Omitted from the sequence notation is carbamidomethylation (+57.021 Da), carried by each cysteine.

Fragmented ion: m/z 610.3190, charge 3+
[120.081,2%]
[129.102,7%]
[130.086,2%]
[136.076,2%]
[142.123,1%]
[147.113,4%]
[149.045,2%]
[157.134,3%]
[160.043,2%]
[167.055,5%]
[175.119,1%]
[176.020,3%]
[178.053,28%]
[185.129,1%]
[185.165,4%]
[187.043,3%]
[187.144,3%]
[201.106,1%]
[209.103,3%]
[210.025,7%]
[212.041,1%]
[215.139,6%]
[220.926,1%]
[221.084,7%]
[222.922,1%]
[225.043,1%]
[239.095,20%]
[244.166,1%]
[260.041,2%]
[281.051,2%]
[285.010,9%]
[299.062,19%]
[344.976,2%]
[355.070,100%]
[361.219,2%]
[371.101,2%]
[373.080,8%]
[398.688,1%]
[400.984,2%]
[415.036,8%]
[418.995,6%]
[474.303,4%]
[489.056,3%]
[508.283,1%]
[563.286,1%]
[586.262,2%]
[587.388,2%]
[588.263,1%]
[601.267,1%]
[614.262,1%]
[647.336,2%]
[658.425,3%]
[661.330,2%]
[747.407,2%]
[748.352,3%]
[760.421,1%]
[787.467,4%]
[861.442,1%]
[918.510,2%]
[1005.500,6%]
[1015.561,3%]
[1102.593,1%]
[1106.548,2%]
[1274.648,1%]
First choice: AHHMHLSPMEAILVSR
Confidence in the match: probable
Calculated monoisotopic mass: 1827.9236 Da | Mass error: +6.3 ppm | Bond coverage: 11 of 15 | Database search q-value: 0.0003 | From protein: Isoform 2 of MAP7 domain-containing protein 2 (MAP7D2, Q96T17-2) | Residues: 199-214 | Protein's organism: Homo sapiens | Measured neutral mass: 1827.935 Da | Order taken from the database: A1-H2, H3-H5, V14-S15
Fragment ions:
y1	175.119
y3	361.219
y4	474.303
y5	587.388
y6	658.425
y7	787.467
y8	918.510
y9	1015.561
y9++	508.283
y10	1102.593
b2	209.103
b5	614.262
b10++	586.262
b7-H2O++	398.688

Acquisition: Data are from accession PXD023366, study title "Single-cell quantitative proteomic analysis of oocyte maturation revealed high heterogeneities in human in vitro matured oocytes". Source species: Homo sapiens. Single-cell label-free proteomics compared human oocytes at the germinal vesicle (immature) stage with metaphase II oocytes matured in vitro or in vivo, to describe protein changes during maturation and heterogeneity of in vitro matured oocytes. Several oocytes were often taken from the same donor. Single oocytes lysed in RapiGest, reduced with DTT, alkylated with iodoacetamide, digested with trypsin, desalted on StageTips; label-free LC-MS/MS on a Q Exactive HF. Sample details: material: oocyte (single cell); time: germinal vesicle stage; treatment: none (immature). Proteins were subjected to digestion with trypsin. Acquired on Q Exactive HF with HCD.